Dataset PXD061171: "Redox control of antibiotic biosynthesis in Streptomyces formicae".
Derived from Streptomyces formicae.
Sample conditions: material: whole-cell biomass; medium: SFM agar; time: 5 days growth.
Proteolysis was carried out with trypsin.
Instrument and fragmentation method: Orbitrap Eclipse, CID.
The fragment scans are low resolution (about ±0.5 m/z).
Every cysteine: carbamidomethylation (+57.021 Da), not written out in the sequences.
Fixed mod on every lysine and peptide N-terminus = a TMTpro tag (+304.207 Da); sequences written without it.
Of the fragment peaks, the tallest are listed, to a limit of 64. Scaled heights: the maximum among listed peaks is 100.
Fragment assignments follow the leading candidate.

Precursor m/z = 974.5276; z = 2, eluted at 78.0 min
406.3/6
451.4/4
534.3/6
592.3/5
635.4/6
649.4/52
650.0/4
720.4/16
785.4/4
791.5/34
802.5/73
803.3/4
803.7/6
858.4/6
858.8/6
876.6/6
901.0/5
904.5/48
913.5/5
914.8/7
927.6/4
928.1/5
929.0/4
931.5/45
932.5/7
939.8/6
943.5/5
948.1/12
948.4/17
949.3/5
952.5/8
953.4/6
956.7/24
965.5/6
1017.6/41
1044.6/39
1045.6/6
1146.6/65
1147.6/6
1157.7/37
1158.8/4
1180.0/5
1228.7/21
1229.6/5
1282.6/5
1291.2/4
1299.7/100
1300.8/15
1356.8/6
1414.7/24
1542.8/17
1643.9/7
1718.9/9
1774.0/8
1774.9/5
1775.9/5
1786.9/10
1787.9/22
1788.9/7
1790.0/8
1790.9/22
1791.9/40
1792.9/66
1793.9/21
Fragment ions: y5 at 592.3, y7 +PL at 802.5, y8 +E at 931.5, y9 +I at 1044.6, y10 +L at 1157.7, y11 +A at 1228.7, y12 +A at 1299.7, y13 +D at 1414.7, y14 +Q at 1542.8, b1 +T at 406.3, b2 +Q at 534.3, b3 +D at 649.4, b4 +A at 720.4, b5 +A at 791.5, b6 +L at 904.5, b7 +I at 1017.6, b8 +E at 1146.6, b10 +PL at 1356.8, b14 at 1774.0, y7-NH3 at 785.4, y8-H2O at 913.5, a6 at 876.6, precursor-H2O^2+ at 965.5, y8 13C at 932.5, y9 13C at 1045.6, b8 13C at 1147.6, y10 13C at 1158.8, y11 13C at 1229.6, y12 13C at 1300.8, b14 13C at 1774.9
Putative peptide: TQDAALIEPLSCAVR
Estimated confidence: 0.99
Calculated mass: 1947.0420 Da | Intensity explained: 66% | From protein: 2-deoxy-scyllo-inosamine dehydrogenase (KY5_1812, A0A291Q4W5) | Position in protein: 136-150 | Residues whose order the peaks leave open: P9-L10, S11-V14